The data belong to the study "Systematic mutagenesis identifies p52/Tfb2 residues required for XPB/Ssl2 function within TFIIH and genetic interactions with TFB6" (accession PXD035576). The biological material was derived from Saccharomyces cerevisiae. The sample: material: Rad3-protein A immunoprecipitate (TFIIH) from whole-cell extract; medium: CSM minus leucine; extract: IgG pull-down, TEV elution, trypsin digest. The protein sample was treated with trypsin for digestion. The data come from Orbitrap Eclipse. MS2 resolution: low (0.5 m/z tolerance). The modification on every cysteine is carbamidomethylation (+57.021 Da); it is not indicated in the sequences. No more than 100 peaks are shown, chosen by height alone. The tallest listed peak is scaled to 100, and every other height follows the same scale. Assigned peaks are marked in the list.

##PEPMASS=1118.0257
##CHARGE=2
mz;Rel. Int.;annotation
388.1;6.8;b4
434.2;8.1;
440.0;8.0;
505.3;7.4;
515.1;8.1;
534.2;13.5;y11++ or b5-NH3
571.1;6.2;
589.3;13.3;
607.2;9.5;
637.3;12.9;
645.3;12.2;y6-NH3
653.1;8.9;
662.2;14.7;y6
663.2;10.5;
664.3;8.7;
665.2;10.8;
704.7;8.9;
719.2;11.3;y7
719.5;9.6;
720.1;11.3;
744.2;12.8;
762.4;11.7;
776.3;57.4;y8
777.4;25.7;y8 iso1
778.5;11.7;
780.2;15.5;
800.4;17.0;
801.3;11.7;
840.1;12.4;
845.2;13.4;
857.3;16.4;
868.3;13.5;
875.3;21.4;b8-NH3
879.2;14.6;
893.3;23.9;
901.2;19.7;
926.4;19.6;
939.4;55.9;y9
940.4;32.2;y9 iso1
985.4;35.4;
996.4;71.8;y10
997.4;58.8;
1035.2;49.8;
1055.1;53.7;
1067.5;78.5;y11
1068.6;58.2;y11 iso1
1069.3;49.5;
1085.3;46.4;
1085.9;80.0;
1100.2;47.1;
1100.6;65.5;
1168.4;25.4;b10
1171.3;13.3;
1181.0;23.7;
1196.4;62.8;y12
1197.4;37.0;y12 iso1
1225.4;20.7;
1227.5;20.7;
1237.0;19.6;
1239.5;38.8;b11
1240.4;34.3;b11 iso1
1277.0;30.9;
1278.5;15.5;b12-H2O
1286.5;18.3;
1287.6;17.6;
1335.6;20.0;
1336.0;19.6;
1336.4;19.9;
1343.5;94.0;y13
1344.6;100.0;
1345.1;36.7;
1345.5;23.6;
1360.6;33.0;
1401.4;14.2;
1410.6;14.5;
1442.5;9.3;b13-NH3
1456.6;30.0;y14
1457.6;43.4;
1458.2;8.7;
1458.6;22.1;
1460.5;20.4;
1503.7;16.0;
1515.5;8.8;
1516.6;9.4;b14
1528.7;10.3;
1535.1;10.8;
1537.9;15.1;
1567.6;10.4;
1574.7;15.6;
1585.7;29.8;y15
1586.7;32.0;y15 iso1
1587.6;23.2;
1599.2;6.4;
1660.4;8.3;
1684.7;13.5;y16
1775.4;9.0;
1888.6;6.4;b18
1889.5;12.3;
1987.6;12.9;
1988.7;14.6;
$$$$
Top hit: TGNDYVELFEAGYGGSDLVTK 99%
Molecular formula: C99H147N23O36; Intensity explained: 37%; Backbone bonds with an ion: 13 of 20; Source protein: Signal recognition particle receptor subunit alpha homolog (SRP101, P32916)